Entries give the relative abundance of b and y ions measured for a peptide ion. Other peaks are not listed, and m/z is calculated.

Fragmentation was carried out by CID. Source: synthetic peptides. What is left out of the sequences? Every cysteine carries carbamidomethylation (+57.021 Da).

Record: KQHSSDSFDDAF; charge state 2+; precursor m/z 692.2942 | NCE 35
m/z:609.755 y:100 id:b11²⁺
m/z:574.236 y:37 id:b10²⁺
m/z:683.311 y:19 id:b6
m/z:516.723 y:8 id:b9²⁺
m/z:1032.438 y:7 id:b9
m/z:917.411 y:6 id:b8
m/z:1147.465 y:4 id:b10
m/z:1127.428 y:4 id:y10
m/z:394.220 y:3 id:b3
m/z:770.343 y:3 id:b7
m/z:481.252 y:2 id:b4
m/z:990.369 y:2 id:y9
m/z:1218.502 y:2 id:b11
m/z:459.209 y:2 id:b8²⁺
m/z:568.284 y:2 id:b5
m/z:257.161 y:1 id:b2
m/z:614.246 y:1 id:y5
m/z:237.123 y:1 id:y2
m/z:903.337 y:1 id:y8
m/z:701.278 y:1 id:y6
m/z:352.150 y:1 id:y3
m/z:467.177 y:1 id:y4
m/z:1255.486 y:1 id:y11
m/z:385.675 y:1 id:b7²⁺
m/z:816.305 y:1 id:y7
m/z:628.247 y:1 id:y11²⁺
m/z:342.159 y:1 id:b6²⁺

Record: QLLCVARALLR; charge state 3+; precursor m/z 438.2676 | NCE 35
m/z:536.326 y:100 id:y9²⁺
m/z:479.784 y:77 id:y8²⁺
m/z:399.769 y:71 id:y7²⁺
m/z:350.235 y:45 id:y6²⁺
m/z:314.716 y:11 id:y5²⁺
m/z:288.203 y:7 id:y2
m/z:472.324 y:7 id:y4
m/z:592.868 y:4 id:y10²⁺
m/z:401.287 y:4 id:y3
m/z:355.234 y:4 id:b3
m/z:242.150 y:3 id:b2
m/z:175.119 y:3 id:y1
m/z:513.300 y:2 id:b9²⁺
m/z:569.842 y:2 id:b10²⁺
m/z:421.239 y:2 id:b7²⁺
m/z:628.425 y:1 id:y5
m/z:515.265 y:1 id:b4
m/z:614.333 y:1 id:b5
m/z:201.147 y:1 id:y3²⁺
m/z:841.471 y:1 id:b7
m/z:456.758 y:1 id:b8²⁺
m/z:685.370 y:1 id:b6
m/z:912.508 y:1 id:b8
m/z:699.462 y:1 id:y6
m/z:798.531 y:1 id:y7
m/z:958.561 y:1 id:y8
m/z:1071.646 y:1 id:y9
m/z:1025.592 y:1 id:b9

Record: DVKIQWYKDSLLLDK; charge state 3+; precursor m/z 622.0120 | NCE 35
m/z:825.467 y:100 id:y13²⁺
m/z:761.419 y:98 id:y12²⁺
m/z:803.451 y:40 id:y7
m/z:601.392 y:27 id:y5
m/z:859.462 y:21 id:b14²⁺
m/z:704.877 y:20 id:y11²⁺
m/z:688.424 y:18 id:y6
m/z:588.806 y:17 id:b9²⁺
m/z:931.546 y:13 id:y8
m/z:745.406 y:12 id:b12²⁺
m/z:531.293 y:12 id:b8²⁺
m/z:801.948 y:12 id:b13²⁺
m/z:488.308 y:11 id:y4
m/z:933.483 y:11 id:b7
m/z:640.848 y:10 id:y10²⁺
m/z:547.808 y:10 id:y9²⁺
m/z:770.420 y:9 id:b6
m/z:466.277 y:9 id:y8²⁺
m/z:456.282 y:7 id:b4
m/z:262.140 y:7 id:y2
m/z:375.224 y:6 id:y3
m/z:343.198 y:4 id:b3
m/z:632.322 y:4 id:b10²⁺
m/z:1094.609 y:4 id:y9
m/z:467.245 y:3 id:b7²⁺
m/z:1280.688 y:2 id:y10
m/z:402.229 y:2 id:y7²⁺
m/z:1061.578 y:1 id:b8
m/z:215.103 y:1 id:b2
m/z:301.200 y:1 id:y5²⁺
m/z:1376.721 y:1 id:b11
m/z:1263.637 y:1 id:b10
m/z:1176.605 y:1 id:b9
m/z:188.116 y:1 id:y3²⁺

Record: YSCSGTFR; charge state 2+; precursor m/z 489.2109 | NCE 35
m/z:480.257 y:100 id:y4
m/z:727.319 y:68 id:y6
m/z:567.289 y:40 id:y5
m/z:364.163 y:35 id:y6²⁺
m/z:251.103 y:22 id:b2
m/z:814.351 y:18 id:y7
m/z:407.679 y:8 id:y7²⁺
m/z:411.133 y:6 id:b3
m/z:423.235 y:5 id:y3
m/z:322.187 y:5 id:y2
m/z:175.119 y:3 id:y1
m/z:498.165 y:2 id:b4
m/z:555.187 y:1 id:b5
m/z:803.303 y:1 id:b7
m/z:656.234 y:1 id:b6
m/z:284.148 y:1 id:y5²⁺

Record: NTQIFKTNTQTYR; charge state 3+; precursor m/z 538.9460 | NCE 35
m/z:700.370 y:100 id:y11²⁺
m/z:636.341 y:50 id:y10²⁺
m/z:579.799 y:42 id:y9²⁺
m/z:439.230 y:17 id:y3
m/z:457.241 y:14 id:b4
m/z:506.265 y:12 id:y8²⁺
m/z:338.182 y:11 id:y2
m/z:474.251 y:9 id:b8²⁺
m/z:216.098 y:8 id:b2
m/z:567.289 y:8 id:y4
m/z:344.156 y:6 id:b3
m/z:442.217 y:6 id:y7²⁺
m/z:732.404 y:6 id:b6
m/z:175.119 y:6 id:y1
m/z:668.336 y:5 id:y5
m/z:588.804 y:4 id:b10²⁺
m/z:524.775 y:4 id:b9²⁺
m/z:720.859 y:4 id:b12²⁺
m/z:604.309 y:3 id:b5
m/z:883.427 y:3 id:y7
m/z:284.148 y:3 id:y4²⁺
m/z:750.894 y:3 id:y12²⁺
m/z:417.229 y:3 id:b7²⁺
m/z:639.328 y:2 id:b11²⁺
m/z:833.452 y:2 id:b7
m/z:334.672 y:2 id:y5²⁺
m/z:947.495 y:1 id:b8
m/z:366.706 y:1 id:b6²⁺
m/z:782.379 y:1 id:y6
m/z:220.119 y:1 id:y3²⁺
m/z:1011.522 y:1 id:y8
m/z:1048.542 y:1 id:b9

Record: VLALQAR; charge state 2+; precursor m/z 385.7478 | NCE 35
m/z:558.336 y:100 id:y5
m/z:213.160 y:33 id:b2
m/z:487.299 y:11 id:y4
m/z:374.215 y:8 id:y3
m/z:284.197 y:8 id:b3
m/z:671.420 y:3 id:y6
m/z:397.281 y:3 id:b4
m/z:246.156 y:3 id:y2
m/z:336.214 y:2 id:y6²⁺
m/z:525.340 y:2 id:b5
m/z:279.672 y:1 id:y5²⁺
m/z:175.119 y:1 id:y1
m/z:596.377 y:1 id:b6

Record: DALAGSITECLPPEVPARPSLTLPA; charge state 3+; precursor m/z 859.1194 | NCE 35
m/z:1195.125 y:100 id:b23²⁺
m/z:1195.143 y:100 id:y23²⁺
m/z:722.912 y:29 id:y14²⁺
m/z:1138.583 y:15 id:b22²⁺
m/z:1138.601 y:15 id:y22²⁺
m/z:1131.535 y:13 id:b11
m/z:1022.599 y:10 id:y10
m/z:779.454 y:7 id:y15²⁺
m/z:974.514 y:7 id:y18²⁺
m/z:1121.668 y:7 id:y11
m/z:698.408 y:7 id:y7
m/z:628.330 y:6 id:b7
m/z:988.001 y:5 id:b19²⁺
m/z:729.378 y:5 id:b8
m/z:511.803 y:4 id:y10²⁺
m/z:1018.451 y:4 id:b10
m/z:939.475 y:4 id:b18²⁺
m/z:674.385 y:3 id:y13²⁺
m/z:1088.059 y:3 id:b21²⁺
m/z:601.356 y:3 id:y6
m/z:561.338 y:3 id:y11²⁺
m/z:1347.763 y:2 id:y13
m/z:1031.056 y:2 id:y19²⁺
m/z:1228.588 y:2 id:b12
m/z:1553.752 y:2 id:b15
m/z:371.193 y:2 id:b4
m/z:428.214 y:2 id:b5
m/z:925.547 y:2 id:y9
m/z:923.990 y:2 id:y17²⁺
m/z:514.324 y:2 id:y5
m/z:1074.572 y:1 id:y20²⁺
m/z:300.155 y:1 id:b3
m/z:300.192 y:1 id:y3
m/z:1230.662 y:1 id:y24²⁺
m/z:1454.683 y:1 id:b14
m/z:1243.652 y:1 id:b24²⁺
m/z:1325.641 y:1 id:b13
m/z:1250.710 y:1 id:y12
m/z:625.859 y:1 id:y12²⁺
m/z:463.277 y:1 id:y9²⁺
m/z:515.246 y:1 id:b6
m/z:401.239 y:1 id:y4
m/z:1444.816 y:1 id:y14
m/z:1877.943 y:1 id:b18
m/z:1557.900 y:1 id:y15
m/z:859.469 y:1 id:y16²⁺
m/z:858.420 y:1 id:b9
m/z:1721.841 y:1 id:b17